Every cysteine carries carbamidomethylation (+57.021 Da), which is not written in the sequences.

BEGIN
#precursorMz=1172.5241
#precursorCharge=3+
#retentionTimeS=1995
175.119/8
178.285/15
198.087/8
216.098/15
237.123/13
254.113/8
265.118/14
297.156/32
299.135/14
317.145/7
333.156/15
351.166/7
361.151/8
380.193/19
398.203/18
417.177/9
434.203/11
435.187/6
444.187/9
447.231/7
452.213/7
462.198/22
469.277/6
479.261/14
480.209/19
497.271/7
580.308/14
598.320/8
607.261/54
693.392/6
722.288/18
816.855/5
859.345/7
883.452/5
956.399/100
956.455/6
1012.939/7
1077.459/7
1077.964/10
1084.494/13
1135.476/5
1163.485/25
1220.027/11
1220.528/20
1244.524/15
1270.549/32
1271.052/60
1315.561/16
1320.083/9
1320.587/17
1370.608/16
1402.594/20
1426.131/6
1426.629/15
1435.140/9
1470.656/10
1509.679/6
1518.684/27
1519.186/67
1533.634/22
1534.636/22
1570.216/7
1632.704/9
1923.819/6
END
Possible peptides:
* GGTYTPAQTVTLGDETYQVMSACKPHDCGSQR [99%]
Modified residues: only the fixed ones | Formula: C145H227N43O53S3 | Monoisotopic mass: 3514.5552 Da | Intensity explained: 80% | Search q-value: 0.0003 | Order not shown by the fragments: G1-T3, Y4-T5, P6-Q8, G13-D14, Y17-Q18, G29-Q31
Explained peaks: y1 at 175.119; b3-H2O at 198.087; b3 at 216.098; internal TY-CO at 237.123; internal TY at 265.118; internal PAQ at 297.156; b4-H2O at 361.151; internal TPAQ at 398.203; y4 at 447.231; a5 at 452.213; b5-H2O at 462.198; b5 at 480.209; internal PAQTV at 497.271; internal PAQTVT at 598.320; y5 at 607.261; y6 at 722.288; y14++ at 816.855; y7 at 859.345; y8 at 956.399; y17++ at 1012.939; y18++ at 1077.459; y18++ isotope at 1077.964; y9 at 1084.494; y20++ at 1163.485; y21++ at 1220.027; y21++ isotope at 1220.528; y10 at 1244.524; y22++ at 1270.549; y22++ isotope at 1271.052; y11 at 1315.561; y23++ at 1320.083; y23++ isotope at 1320.587; y24++ at 1370.608; y12 at 1402.594; y25-NH3++ at 1426.131; y25-NH3++ isotope at 1426.629; y27-H2O++ at 1509.679; y27++ at 1518.684; y27++ isotope at 1519.186; y13 at 1533.634; y13 isotope at 1534.636; y14 at 1632.704; y16 at 1923.819

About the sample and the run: The sample material stems from Escherichia coli. Experimental condition: run type: fraction series; strain: K12; material: affinity pull-down eluate from cell lysate; genotype: SPA-tagged nusG; treatment: anti-FLAG pull-down, bait NusG; extract: sulfo-SDA crosslinked tryptic peptides, peptide size exclusion fraction; fraction: SEC fraction 07. Protease: trypsin. The experiment used Orbitrap Fusion Lumos as its mass spectrometer.